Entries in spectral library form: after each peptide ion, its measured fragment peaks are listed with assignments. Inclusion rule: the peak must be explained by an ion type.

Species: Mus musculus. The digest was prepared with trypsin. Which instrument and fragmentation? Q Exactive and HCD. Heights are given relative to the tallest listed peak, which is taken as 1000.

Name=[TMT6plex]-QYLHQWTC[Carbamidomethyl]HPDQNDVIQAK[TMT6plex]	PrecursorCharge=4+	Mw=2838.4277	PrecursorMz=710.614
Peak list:
110.071 <806> immonium H / 230.170 <729> intact tag / 341.147 <89> internal PDQ / 358.229 <254> b(1) / 376.276 <913> y(1) /
386.222 <198> b(4)²⁺ / 447.313 <1000> y(2) / 450.251 <372> b(5)²⁺ / 521.292 <385> b(2) / 543.289 <95> b(6)²⁺ /
558.345 <329> y(3)-NH3 / 565.936 <92> b(11)³⁺ / 570.216 <413> internal PDQND / 575.372 <960> y(3) / 593.817 <90> b(7)²⁺ /
634.376 <661> b(3) / 684.977 <112> b(14)³⁺ / 685.312 <190> b(14)³⁺ isotope / 688.457 <489> y(4) / 742.361 <107> b(9)²⁺ /
742.860 <114> b(9)²⁺ isotope / 771.436 <420> b(4) / 848.399 <180> b(11)²⁺ / 899.494 <200> b(5) / 1026.964 <325> b(14)²⁺
Match probability: 99%